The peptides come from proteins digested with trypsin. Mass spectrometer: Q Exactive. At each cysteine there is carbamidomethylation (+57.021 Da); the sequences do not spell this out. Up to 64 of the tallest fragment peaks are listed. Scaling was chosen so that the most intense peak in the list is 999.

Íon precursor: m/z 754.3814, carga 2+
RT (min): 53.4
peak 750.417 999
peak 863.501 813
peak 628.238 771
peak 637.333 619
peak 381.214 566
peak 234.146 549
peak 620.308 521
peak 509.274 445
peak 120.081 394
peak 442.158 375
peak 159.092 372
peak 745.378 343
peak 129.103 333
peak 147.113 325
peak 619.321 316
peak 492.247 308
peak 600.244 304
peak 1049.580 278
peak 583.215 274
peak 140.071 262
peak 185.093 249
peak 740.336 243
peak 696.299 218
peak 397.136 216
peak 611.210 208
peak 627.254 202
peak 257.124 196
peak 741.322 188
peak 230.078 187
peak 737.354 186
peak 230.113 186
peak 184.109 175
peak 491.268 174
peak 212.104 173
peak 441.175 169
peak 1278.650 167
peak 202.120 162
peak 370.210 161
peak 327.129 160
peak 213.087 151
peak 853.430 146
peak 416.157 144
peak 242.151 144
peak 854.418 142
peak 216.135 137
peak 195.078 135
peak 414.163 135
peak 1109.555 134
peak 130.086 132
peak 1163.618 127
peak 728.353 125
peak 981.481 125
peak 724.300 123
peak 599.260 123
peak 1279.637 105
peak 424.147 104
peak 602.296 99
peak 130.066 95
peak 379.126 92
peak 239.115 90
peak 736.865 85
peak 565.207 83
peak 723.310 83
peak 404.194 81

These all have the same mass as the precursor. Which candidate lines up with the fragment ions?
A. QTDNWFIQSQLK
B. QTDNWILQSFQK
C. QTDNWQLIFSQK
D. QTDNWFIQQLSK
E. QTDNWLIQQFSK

Candidate E. Matched b and y ions by option: 6 for A, 9 for B, 7 for C, 7 for D and 11 for E.

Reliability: 99%
Labelled peaks:
y6: 750.417
y7: 863.501
b5-NH3: 628.238
y5: 637.333
y3: 381.214
y2: 234.146
y5-NH3: 620.308
y4: 509.274
immonium F: 120.081
b4-NH3: 442.158
immonium W: 159.092
prec-H2O++: 745.378
y1-H2O: 129.103
y1: 147.113
y5-H2O: 619.321
y4-NH3: 492.247
y8: 1049.580
b6-H2O: 740.336
b5-H2O: 627.254
int(QQ): 257.124
b6-NH3: 741.322
int(DN): 230.078
b2: 230.113
y4-H2O: 491.268
b2-H2O: 212.104
b4-H2O: 441.175
y10: 1278.650
a2: 202.120
int(IQQ): 370.210
b3-H2O: 327.129
b2-NH3: 213.087
b7-H2O: 853.430
int(DNW): 416.157
int(IQ): 242.151
y2-H2O: 216.135
y1-NH3: 130.086
y9: 1163.618
b8-H2O: 981.481
int(QQF): 404.194